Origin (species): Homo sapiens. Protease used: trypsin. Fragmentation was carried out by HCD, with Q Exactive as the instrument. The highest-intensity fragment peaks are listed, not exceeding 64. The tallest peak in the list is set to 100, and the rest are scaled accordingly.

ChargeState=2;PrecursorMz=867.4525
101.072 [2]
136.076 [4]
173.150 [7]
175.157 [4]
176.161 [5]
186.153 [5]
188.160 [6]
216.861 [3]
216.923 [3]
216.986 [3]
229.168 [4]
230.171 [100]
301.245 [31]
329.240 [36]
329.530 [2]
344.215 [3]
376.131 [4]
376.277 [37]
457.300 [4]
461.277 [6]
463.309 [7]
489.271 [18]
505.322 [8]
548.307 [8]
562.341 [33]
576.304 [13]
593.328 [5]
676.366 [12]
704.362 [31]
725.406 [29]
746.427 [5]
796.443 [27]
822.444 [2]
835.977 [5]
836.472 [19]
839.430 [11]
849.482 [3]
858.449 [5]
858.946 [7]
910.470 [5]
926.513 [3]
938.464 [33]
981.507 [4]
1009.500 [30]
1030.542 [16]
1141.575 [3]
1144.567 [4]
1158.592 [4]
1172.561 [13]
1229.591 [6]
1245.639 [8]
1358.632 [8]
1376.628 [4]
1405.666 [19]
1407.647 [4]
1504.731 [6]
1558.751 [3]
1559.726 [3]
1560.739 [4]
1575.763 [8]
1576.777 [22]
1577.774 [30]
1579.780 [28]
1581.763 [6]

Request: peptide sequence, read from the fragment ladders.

For the precursor at m/z 867.4525 in charge state 2+, the neutral mass is 1732.890 Da.

y ladder (C-terminus first), start = water + proton (19.018):
y1 376.277: +357.259 = K(+229.16)
y2 505.322: +129.045 = E
y3 562.341: +57.019 = G
y4 725.406: +163.065 = Y
y5 796.443: +71.037 = A
y7 1030.542: +234.099 = a gap (could be A + Y, or F + S, or H + P, in either order)
y9 1245.639: +215.097 = a gap (could be N + T, or Q + S, in either order)
y10 1405.666: +160.027 = C(+57.02)
The last y ion falls 328.23 short of MH+, which corresponds to V with the terminal +229.16

In the b series, reading runs from the N-terminus and begins at a proton (1.007):
b1 329.240: +328.233 = V with the terminal +229.16
b2 489.271: +160.031 = C(+57.02)
b3 576.304: +87.033 = S
b4 704.362: +128.058 = Q
b6 938.464: +234.102 = a gap (could be A + Y, or F + S, or H + P, in either order)
b7 1009.500: +71.036 = A
b8 1172.561: +163.061 = Y
b9 1229.591: +57.030 = G
b10 1358.632: +129.041 = E
Delta mass, final b ion to full peptide (MH+ minus water): 357.26 = K(+229.16)

Partial sequence: (tmt)-VC(cam)SQ[234.102 Da]AYGEK(tmt).

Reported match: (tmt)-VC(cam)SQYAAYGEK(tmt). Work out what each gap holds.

234.102 = YA (calculated 234.100)
Its calculated mass is 1732.886 Da, and the precursor gives 1732.890.

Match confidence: 99%
Matched peaks: imm. Q = 101.072; imm. Y = 136.076; tag ion = 230.171; a1 = 301.245; b1 = 329.240; C(cam)SQ internal = 376.131; y1 = 376.277; a2 = 461.277; b2 = 489.271; y2 = 505.322; a3 = 548.307; y3 = 562.341; b3 = 576.304; a4 = 676.366; b4 = 704.362; y4 = 725.406; y5 = 796.443; precursor-H2O^2+ = 858.449; precursor-NH3^2+ = 858.946; a6 = 910.470; b6 = 938.464; a7 = 981.507; b7 = 1009.500; y7 = 1030.542; y8-NH3 = 1141.575; a8 = 1144.567; b8 = 1172.561; b9 = 1229.591; y9 = 1245.639; b10 = 1358.632; y10 = 1405.666